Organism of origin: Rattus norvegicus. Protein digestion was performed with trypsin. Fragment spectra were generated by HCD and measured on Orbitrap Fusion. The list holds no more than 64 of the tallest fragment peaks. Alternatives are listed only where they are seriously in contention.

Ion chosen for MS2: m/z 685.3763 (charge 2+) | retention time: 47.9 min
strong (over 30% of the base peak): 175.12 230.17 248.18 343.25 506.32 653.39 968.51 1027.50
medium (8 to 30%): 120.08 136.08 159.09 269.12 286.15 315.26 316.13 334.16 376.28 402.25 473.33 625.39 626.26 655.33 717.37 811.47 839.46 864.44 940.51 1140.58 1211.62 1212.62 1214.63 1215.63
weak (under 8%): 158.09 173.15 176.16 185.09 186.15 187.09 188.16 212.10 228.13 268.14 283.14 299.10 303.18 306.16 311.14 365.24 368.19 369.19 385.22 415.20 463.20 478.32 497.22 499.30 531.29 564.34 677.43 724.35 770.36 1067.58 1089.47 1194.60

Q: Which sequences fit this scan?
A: [TMT6plex]-IYFWEVQR
Confidence in the match: high
Could also be: n/a

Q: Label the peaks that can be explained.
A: 120.08 immonium F; 136.08 immonium Y; 158.09 y_1-NH3; 159.09 immonium W; 175.12 y_1; 228.13 internal VQ; 230.17 cleaved tag; 283.14 internal YF-CO; 286.15 y_2-NH3; 303.18 y_2; 306.16 internal FW-CO; 311.14 internal YF; 315.26 a_1; 316.13 internal WE; 334.16 internal FW; 343.25 b_1; 385.22 y_3-NH3; 402.25 y_3; 415.20 internal WEV; 463.20 internal FWE; 478.32 a_2; 497.22 internal YFW; 506.32 b_2; 531.29 y_4; 625.39 a_3; 626.26 internal YFWE; 653.39 b_3; 717.37 y_5; 811.47 a_4; 839.46 b_4; 864.44 y_6; 940.51 a_5; 968.51 b_5; 1027.50 y_7; 1067.58 b_6

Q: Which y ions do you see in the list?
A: y1, y2, y3, y4, y5, y6 and y7.

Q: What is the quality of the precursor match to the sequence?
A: The error is -0.9 ppm, given a calculated m/z of 685.3769.

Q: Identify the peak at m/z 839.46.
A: Peak at m/z 839.46, assigned b_4: the first 4 residues (IYFW), charge 1+.

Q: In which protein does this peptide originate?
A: Sidekick cell adhesion molecule 2 (Sdk2, A0A0G2K999), residues 1664 to 1671.